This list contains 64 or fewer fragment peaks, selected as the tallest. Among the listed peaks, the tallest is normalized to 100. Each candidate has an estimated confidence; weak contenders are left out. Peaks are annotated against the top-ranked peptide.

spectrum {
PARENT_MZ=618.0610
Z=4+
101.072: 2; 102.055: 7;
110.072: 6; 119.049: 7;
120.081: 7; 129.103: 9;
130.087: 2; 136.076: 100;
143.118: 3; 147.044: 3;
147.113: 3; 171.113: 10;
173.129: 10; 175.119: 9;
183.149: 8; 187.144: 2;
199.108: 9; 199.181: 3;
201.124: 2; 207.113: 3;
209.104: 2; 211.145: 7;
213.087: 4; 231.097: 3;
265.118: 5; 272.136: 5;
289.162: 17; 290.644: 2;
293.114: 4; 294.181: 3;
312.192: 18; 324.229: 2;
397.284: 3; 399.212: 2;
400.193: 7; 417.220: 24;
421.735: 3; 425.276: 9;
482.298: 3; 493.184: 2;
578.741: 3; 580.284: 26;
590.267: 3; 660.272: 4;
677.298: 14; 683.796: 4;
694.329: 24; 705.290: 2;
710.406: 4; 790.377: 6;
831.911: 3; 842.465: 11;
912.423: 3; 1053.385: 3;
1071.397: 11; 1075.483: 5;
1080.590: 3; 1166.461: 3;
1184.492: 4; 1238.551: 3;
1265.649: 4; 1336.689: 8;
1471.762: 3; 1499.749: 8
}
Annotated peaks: 175.12 (y1), 289.16 (y2), 417.22 (y3), 580.28 (y4), 290.64 (y4(2+)), 694.33 (y5), 199.11 (b2), 312.19 (b3), 425.28 (b4), 482.30 (b5), 710.41 (b7), 1265.65 (b11), 1336.69 (b12), 1499.75 (b13), 831.91 (b14(2+)), 272.14 (y2-17), 399.21 (y3-18), 400.19 (y3-17), 677.30 (y5-17), 790.38 (y6-17), 294.18 (b3-18), 171.11 (a2), 397.28 (a4), 1471.76 (a13), 183.15 (int. PI-28), 209.10 (int. HA), 211.15 (int. PI), 324.23 (int. PIL), 101.07 (imm. Q), 102.06 (imm. E), 110.07 (imm. H), 136.08 (imm. Y)
First choice: TPILGLDVW(kyn)EHAYYLNYQNR [strong]
PTMs: oxidation to kynurenine on W9; Precursor mass error: +1.0 ppm; Share of listed intensity explained: 72%; Cleavages seen: 14 of 19; Observed mass: 2468.215 Da; Order not shown by the fragments: T1-P2, L6-D7, V8-H11

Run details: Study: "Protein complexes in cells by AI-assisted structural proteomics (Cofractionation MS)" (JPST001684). Sample from Bacillus subtilis subsp. subtilis str. 168. Proteolytic enzyme: trypsin. Measurements were performed with Q Exactive as the instrument.